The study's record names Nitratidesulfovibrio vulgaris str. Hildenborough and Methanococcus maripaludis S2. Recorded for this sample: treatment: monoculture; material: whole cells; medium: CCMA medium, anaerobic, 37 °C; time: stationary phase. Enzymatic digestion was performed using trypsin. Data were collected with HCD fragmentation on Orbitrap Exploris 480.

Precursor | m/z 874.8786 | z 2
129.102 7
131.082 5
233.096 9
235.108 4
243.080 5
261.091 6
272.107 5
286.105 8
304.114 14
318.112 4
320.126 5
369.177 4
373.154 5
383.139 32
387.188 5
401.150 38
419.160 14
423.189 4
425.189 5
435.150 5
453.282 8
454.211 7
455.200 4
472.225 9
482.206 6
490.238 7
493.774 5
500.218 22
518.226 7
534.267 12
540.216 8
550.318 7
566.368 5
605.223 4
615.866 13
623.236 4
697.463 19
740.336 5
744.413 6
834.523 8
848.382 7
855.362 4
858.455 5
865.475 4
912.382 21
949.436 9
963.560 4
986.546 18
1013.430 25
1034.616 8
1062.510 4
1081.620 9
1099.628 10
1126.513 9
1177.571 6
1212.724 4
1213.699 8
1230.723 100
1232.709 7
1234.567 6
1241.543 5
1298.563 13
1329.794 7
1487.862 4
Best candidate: TSDFGDLTGDTVDMM[Oxidation]K
Probability correct: 50%
Close rivals: TSDFGDLTGDTVDM[Oxidation]MK - 50%
The peaks do not settle the modification site.
From protein: Aspartate aminotransferase (aspC, Q6M080)
Species: Methanococcus maripaludis
Fragment annotation for the first candidate:
mz,ion
425.189,y3
540.216,y4
740.336,y6
855.362,y7
912.382,y8
1013.430,y9
1126.513,y10
1241.543,y11
1298.563,y12
304.114,b3
623.236,b6
129.102,y1-H2O
848.382,y8-CH4SO
949.436,y9-CH4SO
1062.510,y10-CH4SO
1234.567,y12-CH4SO
286.105,b3-H2O
605.223,b6-H2O
Looks chimeric with: EMGTVPVAEHPLNKLI (2+), giving b2 261.091, b3 318.112, b4 419.160, b5 518.226, y6 697.463, y7 834.523, y8 963.560, y11 1230.723, y12 1329.794, y14 1487.862